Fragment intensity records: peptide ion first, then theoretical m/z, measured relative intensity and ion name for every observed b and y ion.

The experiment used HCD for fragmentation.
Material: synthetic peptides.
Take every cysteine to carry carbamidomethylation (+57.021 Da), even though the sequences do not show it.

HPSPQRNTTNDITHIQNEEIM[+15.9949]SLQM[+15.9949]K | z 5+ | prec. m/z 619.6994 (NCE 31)
{147.113, 254} = y1
{235.119, 416} = b2
{294.148, 240} = y2
{322.151, 58} = b3
{385.183, 165} = y6(2+)
{422.207, 152} = y3
{441.725, 127} = y7(2+)
{488.239, 51} = b13(3+)
{506.246, 52} = y8(2+)
{510.254, 66} = b9(2+)
{533.926, 135} = b14(3+)
{535.291, 227} = y4
{571.620, 135} = b15(3+)
{614.306, 589} = b16(3+)
{616.306, 77} = y15(3+)
{622.323, 664} = y5
{624.789, 181} = b11(2+)
{652.321, 459} = b17(3+)
{692.663, 71} = y17(3+)
{695.335, 646} = b18(3+)
{726.345, 118} = y18(3+)
{731.855, 206} = b13(2+)
{738.349, 1000} = b19(3+)
{769.358, 492} = y6
{776.044, 112} = b20(3+)
{800.385, 218} = b14(2+)
{856.927, 122} = b15(2+)
{882.442, 117} = y7
{1038.490, 141} = y17(2+)
{1107.020, 83} = b19(2+)

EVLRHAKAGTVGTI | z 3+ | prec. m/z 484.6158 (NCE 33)
{132.102, 1000} = y1
{229.118, 106} = b2
{233.150, 357} = y2
{290.171, 26} = y3
{318.185, 45} = b5(2+)
{342.202, 6} = b3
{353.703, 32} = b6(2+)
{409.243, 34} = y9(2+)
{417.751, 64} = b7(2+)
{453.269, 61} = b8(2+)
{481.780, 99} = b9(2+)
{490.287, 12} = y5
{498.303, 153} = b4
{532.304, 209} = b10(2+)
{555.823, 20} = y11(2+)
{581.838, 244} = b11(2+)
{610.349, 346} = b12(2+)
{612.365, 46} = y12(2+)
{618.346, 27} = y7
{635.362, 170} = b5
{660.873, 170} = b13(2+)
{706.399, 290} = b6
{817.478, 18} = y9
{834.494, 59} = b7
{905.532, 16} = b8
{962.553, 28} = b9
{1063.601, 14} = b10

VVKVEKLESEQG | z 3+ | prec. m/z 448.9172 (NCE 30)
{199.144, 1000} = b2
{204.098, 258} = y2
{327.239, 206} = b3
{426.307, 362} = b4
{463.289, 141} = b8(2+)
{506.806, 327} = b9(2+)
{555.350, 351} = b5
{571.327, 338} = b10(2+)
{683.445, 69} = b6

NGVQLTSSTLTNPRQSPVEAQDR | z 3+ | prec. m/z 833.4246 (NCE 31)
{172.072, 306} = b2
{175.119, 143} = y1
{271.140, 469} = b3
{399.199, 118} = b4
{489.242, 55} = y4
{512.283, 62} = b5
{641.829, 141} = y11(2+)
{698.850, 60} = y12(2+)
{749.374, 88} = y13(2+)
{805.916, 84} = y14(2+)
{814.405, 40} = y7
{856.440, 144} = y15(2+)
{899.956, 262} = y16(2+)
{901.437, 40} = y8
{943.472, 632} = y17(2+)
{993.996, 1000} = y18(2+)
{1050.538, 646} = y19(2+)
{1114.567, 616} = y20(2+)

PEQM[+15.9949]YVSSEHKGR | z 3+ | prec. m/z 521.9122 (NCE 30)
{175.119, 38} = y1
{227.103, 603} = b2
{232.140, 250} = y2
{249.151, 447} = y4(2+)
{313.672, 34} = y5(2+)
{355.161, 260} = b3
{357.188, 178} = y6(2+)
{360.235, 374} = y3
{400.704, 436} = y7(2+)
{450.238, 192} = y8(2+)
{497.294, 528} = y4
{502.197, 300} = b4
{531.770, 286} = y9(2+)
{605.288, 288} = y10(2+)
{626.337, 143} = y5
{665.260, 314} = b5
{669.317, 429} = y11(2+)
{713.369, 253} = y6
{733.838, 459} = y12(2+)
{764.328, 139} = b6
{800.401, 1000} = y7
{899.469, 214} = y8
{1062.533, 190} = y9